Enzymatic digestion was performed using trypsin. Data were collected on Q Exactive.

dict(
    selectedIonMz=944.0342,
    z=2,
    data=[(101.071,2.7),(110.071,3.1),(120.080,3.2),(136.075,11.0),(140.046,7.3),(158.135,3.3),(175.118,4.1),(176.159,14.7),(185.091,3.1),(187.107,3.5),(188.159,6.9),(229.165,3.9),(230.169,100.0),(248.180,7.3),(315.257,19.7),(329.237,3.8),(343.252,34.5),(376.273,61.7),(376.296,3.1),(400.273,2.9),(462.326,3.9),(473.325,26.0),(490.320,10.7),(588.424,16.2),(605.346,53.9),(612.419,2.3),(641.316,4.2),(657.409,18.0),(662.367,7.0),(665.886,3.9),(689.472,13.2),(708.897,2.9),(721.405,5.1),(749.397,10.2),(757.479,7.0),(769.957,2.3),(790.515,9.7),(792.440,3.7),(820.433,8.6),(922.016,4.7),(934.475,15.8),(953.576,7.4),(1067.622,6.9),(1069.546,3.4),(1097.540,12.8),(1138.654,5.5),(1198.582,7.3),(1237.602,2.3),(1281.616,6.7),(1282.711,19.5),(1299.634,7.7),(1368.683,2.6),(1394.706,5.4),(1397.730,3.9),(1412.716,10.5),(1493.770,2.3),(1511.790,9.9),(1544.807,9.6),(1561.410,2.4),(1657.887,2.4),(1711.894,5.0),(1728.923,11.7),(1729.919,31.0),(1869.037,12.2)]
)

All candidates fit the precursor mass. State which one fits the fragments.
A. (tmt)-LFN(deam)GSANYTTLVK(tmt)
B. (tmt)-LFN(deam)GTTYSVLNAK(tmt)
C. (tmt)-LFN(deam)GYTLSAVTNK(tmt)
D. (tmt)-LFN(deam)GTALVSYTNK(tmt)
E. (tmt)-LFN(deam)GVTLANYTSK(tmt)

(tmt)-LFN(deam)GSANYTTLVK(tmt), listed as A. Counting the matched b and y ions gives 22 for A, 9 for B, 9 for C, 9 for D and 9 for E.

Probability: 99%
Fragment assignments: 376.273 is y1+, 588.424 is y3+, 689.472 is y4+, 790.515 is y5+, 953.576 is y6+, 1067.622 is y7+, 1138.654 is y8+, 1282.711 is y10+, 1397.730 is y11+, 1544.807 is y12+, 343.252 is b1+, 490.320 is b2+, 605.346 is b3+, 662.367 is b4+, 749.397 is b5+, 820.433 is b6+, 934.475 is b7+, 1097.540 is b8+, 1198.582 is b9+, 1299.634 is b10+, 1412.716 is b11+, 1511.790 is b12+, 1281.616 is b10-H2O+, 1394.706 is b11-H2O+, 1493.770 is b12-H2O+, 315.257 is a1+, 462.326 is a2+, 721.405 is a5+, 792.440 is a6+, 1069.546 is a8+, 120.080 is Imm-F, 136.075 is Imm-Y, 230.169 is whole tag